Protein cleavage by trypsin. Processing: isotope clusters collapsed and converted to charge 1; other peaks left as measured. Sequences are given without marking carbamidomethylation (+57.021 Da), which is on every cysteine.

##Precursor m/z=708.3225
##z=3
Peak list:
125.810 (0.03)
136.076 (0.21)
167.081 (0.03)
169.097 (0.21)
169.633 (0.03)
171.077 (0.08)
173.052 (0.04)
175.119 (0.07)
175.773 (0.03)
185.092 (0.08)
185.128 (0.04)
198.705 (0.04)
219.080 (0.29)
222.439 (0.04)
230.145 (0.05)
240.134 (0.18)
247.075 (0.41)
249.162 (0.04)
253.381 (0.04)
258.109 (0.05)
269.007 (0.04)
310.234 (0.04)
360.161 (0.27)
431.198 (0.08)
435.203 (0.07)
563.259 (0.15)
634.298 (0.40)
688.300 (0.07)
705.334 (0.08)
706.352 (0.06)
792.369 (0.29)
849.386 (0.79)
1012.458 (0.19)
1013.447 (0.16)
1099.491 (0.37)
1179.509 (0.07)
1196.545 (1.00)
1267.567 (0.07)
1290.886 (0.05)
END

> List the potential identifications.
DMLAEQPAAPSYGSAAQMER [0.99]

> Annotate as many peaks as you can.
  136.076 Y immonium
  167.081 int PS-H2O
  169.097 int PA
  175.119 y1
  185.092 int PS
  185.128 int LA
  219.080 a2
  240.134 int PAA
  247.075 b2
  258.109 int EQ
  360.161 b3
  431.198 b4
  435.203 y3
  563.259 y4
  634.298 y5
  688.300 b6
  705.334 y6
  792.369 y7
  849.386 y8
  1012.458 y9
  1099.491 y10
  1179.509 y11-NH3
  1196.545 y11
  1267.567 y12

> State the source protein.
Transcription elongation regulator 1 isoform X1 (LOC113507925, A0A7E5X0I1, Trichoplusia ni), residues 1071 to 1090.

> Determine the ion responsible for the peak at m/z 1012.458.
m/z 1012.458 corresponds to y9, i.e. the last 9 residues (YGSAAQMER), charge 1+.